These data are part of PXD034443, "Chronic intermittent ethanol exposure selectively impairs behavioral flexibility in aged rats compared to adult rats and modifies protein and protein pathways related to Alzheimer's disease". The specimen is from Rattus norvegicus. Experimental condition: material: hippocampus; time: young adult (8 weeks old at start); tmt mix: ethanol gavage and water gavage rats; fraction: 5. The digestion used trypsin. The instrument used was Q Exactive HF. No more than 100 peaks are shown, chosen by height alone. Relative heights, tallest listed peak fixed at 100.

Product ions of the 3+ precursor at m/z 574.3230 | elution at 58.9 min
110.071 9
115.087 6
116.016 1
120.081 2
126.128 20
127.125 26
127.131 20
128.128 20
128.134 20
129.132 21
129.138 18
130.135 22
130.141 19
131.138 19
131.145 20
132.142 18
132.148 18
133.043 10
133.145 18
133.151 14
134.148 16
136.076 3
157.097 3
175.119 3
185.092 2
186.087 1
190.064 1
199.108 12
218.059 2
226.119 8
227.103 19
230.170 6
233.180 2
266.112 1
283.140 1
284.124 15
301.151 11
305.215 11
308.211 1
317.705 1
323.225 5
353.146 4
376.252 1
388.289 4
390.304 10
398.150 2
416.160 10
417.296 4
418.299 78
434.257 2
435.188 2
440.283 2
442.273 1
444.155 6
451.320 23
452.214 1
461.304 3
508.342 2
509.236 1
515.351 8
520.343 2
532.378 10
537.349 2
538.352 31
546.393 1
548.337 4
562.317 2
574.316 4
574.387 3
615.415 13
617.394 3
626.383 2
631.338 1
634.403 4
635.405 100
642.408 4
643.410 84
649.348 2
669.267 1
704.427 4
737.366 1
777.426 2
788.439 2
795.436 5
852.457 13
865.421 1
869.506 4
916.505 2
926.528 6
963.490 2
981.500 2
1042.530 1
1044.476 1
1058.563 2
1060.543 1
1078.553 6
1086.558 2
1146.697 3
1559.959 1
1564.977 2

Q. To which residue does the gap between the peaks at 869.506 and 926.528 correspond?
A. That is a gap of 57.022, so it matches glycine (G) (residue mass 57.021).

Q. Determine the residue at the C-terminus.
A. K (lysine).

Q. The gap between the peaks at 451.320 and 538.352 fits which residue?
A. For a gap of 87.032, the match is serine (S), with residue mass 87.032.

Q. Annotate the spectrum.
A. 635.405 [y3+], 643.410 [b3+], 418.299 [b1+], 538.352 [y2+], 127.125 [reporter], 451.320 [y1+], 130.135 [reporter], 129.132 [reporter], 126.128 [reporter], 128.134 [reporter], 128.128 [reporter], 131.145 [reporter], 127.131 [reporter], 130.141 [reporter], 131.138 [reporter], 227.103 [int. PE], 132.148 [reporter], 132.142 [reporter], 129.138 [reporter], 133.145 [reporter], 134.148 [reporter], 284.124 [int. PEG], 133.151 [reporter], 852.457 [y5+], 615.415 [a3+], 199.108 [int. PE-CO], 305.215 [cleaved tag], 133.043 [Imm-C(cam)], 390.304 [a1+], 226.119 [int. PQ], 515.351 [b2+], 444.155 [int. PEGC(cam)], 1078.553 [y7+], 926.528 [b6+], 795.436 [y4+], 869.506 [b5+], 617.394 [y3-H2O+], 157.097 [int. PS-CO], 185.092 [int. PS], 520.343 [y2-H2O+], 981.500 [y6+], 626.383 [b3-NH3+], 1086.558 [b7+], 218.059 [int. GC(cam)], 1058.563 [a7+], 963.490 [y6-H2O+], 777.426 [y4-H2O+], 452.214 [int. PQPE], 1060.543 [y7-H2O+], 190.064 [int. GC(cam)-CO], 509.236 [int. PQPEG], 669.267 [int. PQPEGC(cam)], 266.112 [int. PEG-H2O]

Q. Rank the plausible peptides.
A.
1. (tmtpro)-LPQPEGC(cam)PSK(tmtpro) (prob. 99%)

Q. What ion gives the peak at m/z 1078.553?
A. m/z 1078.553 is labelled y7+, which refers to the last 7 residues (PEGCPSK), charge 1+.

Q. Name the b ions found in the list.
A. b1, b2, b3, b5, b6 and b7.

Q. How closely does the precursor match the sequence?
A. The m/z calculates to 574.3231, so the error is -0.2 ppm.

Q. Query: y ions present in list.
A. y1, y2, y3, y4, y5, y6 and y7.